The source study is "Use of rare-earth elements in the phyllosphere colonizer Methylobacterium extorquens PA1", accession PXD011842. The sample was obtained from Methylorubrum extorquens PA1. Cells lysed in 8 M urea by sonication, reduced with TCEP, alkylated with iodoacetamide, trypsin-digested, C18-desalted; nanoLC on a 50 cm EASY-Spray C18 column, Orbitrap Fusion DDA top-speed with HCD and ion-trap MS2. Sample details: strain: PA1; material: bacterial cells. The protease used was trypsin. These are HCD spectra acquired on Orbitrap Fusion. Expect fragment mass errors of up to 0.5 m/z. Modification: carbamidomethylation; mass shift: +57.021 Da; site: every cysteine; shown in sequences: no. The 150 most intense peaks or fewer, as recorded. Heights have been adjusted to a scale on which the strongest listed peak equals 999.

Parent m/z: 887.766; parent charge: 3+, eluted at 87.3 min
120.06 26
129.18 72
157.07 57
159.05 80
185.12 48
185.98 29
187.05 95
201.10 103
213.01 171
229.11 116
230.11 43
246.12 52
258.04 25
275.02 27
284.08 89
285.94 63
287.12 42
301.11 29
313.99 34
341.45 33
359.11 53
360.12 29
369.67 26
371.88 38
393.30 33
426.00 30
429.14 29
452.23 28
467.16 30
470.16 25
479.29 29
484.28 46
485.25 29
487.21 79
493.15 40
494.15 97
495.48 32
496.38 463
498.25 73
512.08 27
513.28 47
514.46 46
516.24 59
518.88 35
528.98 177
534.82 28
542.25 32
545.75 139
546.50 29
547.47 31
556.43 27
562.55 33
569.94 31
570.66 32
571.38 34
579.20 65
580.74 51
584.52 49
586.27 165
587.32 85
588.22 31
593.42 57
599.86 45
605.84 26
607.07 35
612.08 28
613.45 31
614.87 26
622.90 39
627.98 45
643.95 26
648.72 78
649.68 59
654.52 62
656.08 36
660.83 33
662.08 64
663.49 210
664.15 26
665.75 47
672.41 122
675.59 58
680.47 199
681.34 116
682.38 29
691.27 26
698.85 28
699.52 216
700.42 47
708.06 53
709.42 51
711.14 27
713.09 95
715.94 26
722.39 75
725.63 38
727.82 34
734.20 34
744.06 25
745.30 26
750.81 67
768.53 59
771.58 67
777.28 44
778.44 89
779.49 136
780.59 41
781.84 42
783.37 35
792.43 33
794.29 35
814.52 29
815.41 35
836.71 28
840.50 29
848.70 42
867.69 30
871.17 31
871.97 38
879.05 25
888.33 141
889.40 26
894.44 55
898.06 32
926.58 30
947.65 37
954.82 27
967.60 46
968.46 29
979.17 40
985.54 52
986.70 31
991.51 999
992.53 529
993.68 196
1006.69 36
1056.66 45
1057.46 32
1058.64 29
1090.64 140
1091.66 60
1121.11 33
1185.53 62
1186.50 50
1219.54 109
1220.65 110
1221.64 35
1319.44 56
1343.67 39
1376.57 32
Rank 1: DADGKVIDGNAETGVEVPDVWTFAR (confidence 0.99)
Mods: none; Chemical formula: C116H177N31O41; Calculated mass: 2660.2718 Da; Cleavages seen: 19 of 24; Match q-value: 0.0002; Order not shown by the fragments: D1-A2, D3-G4, G9-N10, T13-G14, A24-R25
Fragment annotation: 246.12 y2; 393.30 y3; 494.15 y4; 680.47 y5; 779.49 y6; 894.44 y7; 991.51 y8; 496.38 y8++; 1090.64 y9; 545.75 y9++; 1219.54 y10; 187.05 b2; 359.11 b4; 487.21 b5; 586.27 b6; 699.52 b7; 814.52 b8; 985.54 b10; 528.98 b11++; 1185.53 b12; 1343.67 b14; 672.41 b14++; 229.11 y2-NH3; 284.08 b3-H2O; 713.09 b15-H2O++; 120.06 immonium F; 587.32 b6 M+1; 700.42 b7 M+1; 780.59 y6 M+1; 986.70 b10 M+1; 992.53 y8 M+1; 1091.66 y9 M+1; 1186.50 b12 M+1